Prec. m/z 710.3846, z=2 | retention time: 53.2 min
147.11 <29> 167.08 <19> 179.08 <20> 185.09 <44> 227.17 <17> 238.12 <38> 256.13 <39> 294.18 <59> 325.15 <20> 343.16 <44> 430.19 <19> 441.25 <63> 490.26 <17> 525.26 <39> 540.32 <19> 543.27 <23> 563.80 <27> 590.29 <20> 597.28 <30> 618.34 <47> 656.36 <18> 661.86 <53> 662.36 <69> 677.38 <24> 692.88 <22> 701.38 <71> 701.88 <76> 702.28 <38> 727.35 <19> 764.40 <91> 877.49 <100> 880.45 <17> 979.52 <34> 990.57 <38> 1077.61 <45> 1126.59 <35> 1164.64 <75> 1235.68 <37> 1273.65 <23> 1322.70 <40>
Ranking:
  PSASSLLSHVFFK [99%]
Modifications: none | Precursor mass error: -0.8 ppm | Intensity explained: 90% | Bonds covered: 12 of 12 | Measured neutral mass: 1418.755 Da | Order not shown by the fragments: none
Fragment annotation: 877.49 -> y7, 764.40 -> y6, 701.88 -> prec-H2O(2+) M+1, 1164.64 -> y10, 701.38 -> prec-H2O(2+), 662.36 -> y12(2+) M+1, 441.25 -> y3, 294.18 -> y2, 661.86 -> y12(2+), 618.34 -> y11(2+), 1077.61 -> y9, 343.16 -> b4, 185.09 -> b2, 1322.70 -> y12, 525.26 -> b6-H2O, 256.13 -> b3, 238.12 -> b3-H2O, 990.57 -> y8, 1235.68 -> y11, 1126.59 -> b11, 979.52 -> b10, 147.11 -> y1, 563.80 -> b11(2+), 677.38 -> y5, 543.27 -> b6, 1273.65 -> b12, 325.15 -> b4-H2O, 167.08 -> b2-H2O, 430.19 -> b5, 540.32 -> y4, 656.36 -> b7, 490.26 -> b10(2+), 880.45 -> b9, 227.17 -> internal LL

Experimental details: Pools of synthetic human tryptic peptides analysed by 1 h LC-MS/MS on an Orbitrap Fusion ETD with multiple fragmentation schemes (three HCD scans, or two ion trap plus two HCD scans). The fragmentation method was HCD. Sample: chemically synthesised peptides.